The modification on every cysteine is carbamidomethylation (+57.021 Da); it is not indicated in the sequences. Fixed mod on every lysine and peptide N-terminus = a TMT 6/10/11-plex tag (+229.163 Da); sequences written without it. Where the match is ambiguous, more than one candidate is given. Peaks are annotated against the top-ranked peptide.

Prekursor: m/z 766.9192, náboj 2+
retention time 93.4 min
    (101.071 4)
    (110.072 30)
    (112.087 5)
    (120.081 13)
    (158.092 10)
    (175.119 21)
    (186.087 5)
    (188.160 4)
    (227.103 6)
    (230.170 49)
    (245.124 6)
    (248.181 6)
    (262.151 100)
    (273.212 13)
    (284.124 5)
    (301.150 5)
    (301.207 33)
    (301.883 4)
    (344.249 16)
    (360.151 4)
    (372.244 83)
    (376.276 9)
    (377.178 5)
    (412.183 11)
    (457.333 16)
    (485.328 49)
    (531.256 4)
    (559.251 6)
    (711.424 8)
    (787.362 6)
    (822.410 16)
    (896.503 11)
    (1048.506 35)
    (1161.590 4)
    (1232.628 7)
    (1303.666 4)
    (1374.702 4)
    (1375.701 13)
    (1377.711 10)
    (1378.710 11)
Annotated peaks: 101.071: immonium Q | 112.087: immonium R-NH3 | 120.081: immonium F | 158.092: y1-NH3+ | 175.119: y1+ | 186.087: int GQ | 227.103: int PE | 230.170: cleaved tag | 245.124: y2-NH3+ | 262.151: y2+ | 273.212: a1+ | 284.124: int PEG | 301.207: b1+ | 344.249: a2+ | 360.151: y3-NH3+ | 372.244: b2+ | 377.178: y3+ | 412.183: int PEGQ | 457.333: a3+ | 485.328: b3+ | 559.251: int PEGQF | 711.424: b5+ | 822.410: y7+ | 896.503: b7+ | 1048.506: y9+ | 1161.590: y10+ | 1232.628: y11+
Shortlist: {"AAIPEGQFIDSR": "99%"}
Modified residues: only the fixed ones; Formula: C65[13C]4H110N17[15N]O21; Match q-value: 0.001; Measured neutral mass: 1531.824 Da; Termini: one end was not made by the enzyme

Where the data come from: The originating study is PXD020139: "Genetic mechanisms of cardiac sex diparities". Sample organism: Mus musculus. Sample conditions: material: heart; mixed conditions: sexes and strains or genotypes in one TMT set; fraction: 3. The protein sample was treated with trypsin for digestion. Recorded with HCD fragmentation (instrument: Q Exactive HF).